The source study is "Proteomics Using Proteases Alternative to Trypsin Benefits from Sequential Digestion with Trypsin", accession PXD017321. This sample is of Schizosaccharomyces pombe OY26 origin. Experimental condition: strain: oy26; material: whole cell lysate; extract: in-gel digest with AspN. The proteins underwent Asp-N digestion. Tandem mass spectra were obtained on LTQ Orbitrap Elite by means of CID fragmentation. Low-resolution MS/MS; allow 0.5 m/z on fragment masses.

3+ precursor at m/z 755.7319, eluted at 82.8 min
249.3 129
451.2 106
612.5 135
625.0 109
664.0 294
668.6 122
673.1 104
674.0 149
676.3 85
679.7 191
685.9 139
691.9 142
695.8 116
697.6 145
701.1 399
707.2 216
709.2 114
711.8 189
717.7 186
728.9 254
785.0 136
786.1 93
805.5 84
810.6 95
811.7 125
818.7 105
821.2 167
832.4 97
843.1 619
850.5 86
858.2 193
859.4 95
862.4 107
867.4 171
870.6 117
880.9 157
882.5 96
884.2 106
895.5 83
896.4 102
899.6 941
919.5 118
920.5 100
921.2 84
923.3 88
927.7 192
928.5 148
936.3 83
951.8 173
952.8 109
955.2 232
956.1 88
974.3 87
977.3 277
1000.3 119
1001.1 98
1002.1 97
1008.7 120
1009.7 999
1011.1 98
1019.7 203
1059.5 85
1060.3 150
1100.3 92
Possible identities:
1. DIKAAIKAASEGPM(ox)KGVLGYTE (0.90)
Mods: oxidation on M14 | Elemental formula: C99H165N25O33S | Monoisotopic mass: 2264.1722 Da | Explained intensity: 11% | Cleavages seen: 8 of 21 | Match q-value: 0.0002 | Order not shown by the fragments: D1-K3, I6-A8, S10-G19
Assignments:
249.3 129 y2
451.2 106 y4-H2O
612.5 135 ?
625.0 109 ?
664.0 294 ?
668.6 122 ?
673.1 104 ?
674.0 149 ?
676.3 85 ?
679.7 191 ?
685.9 139 ?
691.9 142 ?
695.8 116 ?
697.6 145 ?
701.1 399 ?
707.2 216 ?
709.2 114 ?
711.8 189 ?
717.7 186 ?
728.9 254 ?
785.0 136 ?
786.1 93 ?
805.5 84 ?
810.6 95 ?
811.7 125 b8
818.7 105 ?
821.2 167 ?
832.4 97 ?
843.1 619 ?
850.5 86 ?
858.2 193 ?
859.4 95 ?
862.4 107 ?
867.4 171 ?
870.6 117 ?
880.9 157 ?
882.5 96 b9
884.2 106 y17++
895.5 83 ?
896.4 102 ?
899.6 941 ?
919.5 118 y18++
920.5 100 ?
921.2 84 ?
923.3 88 ?
927.7 192 b19++
928.5 148 ?
936.3 83 ?
951.8 173 ?
952.8 109 ?
955.2 232 y19++
956.1 88 ?
974.3 87 ?
977.3 277 ?
1000.3 119 ?
1001.1 98 ?
1002.1 97 ?
1008.7 120 ?
1009.7 999 ?
1011.1 98 ?
1019.7 203 ?
1059.5 85 b21++
1060.3 150 ?
1100.3 92 ?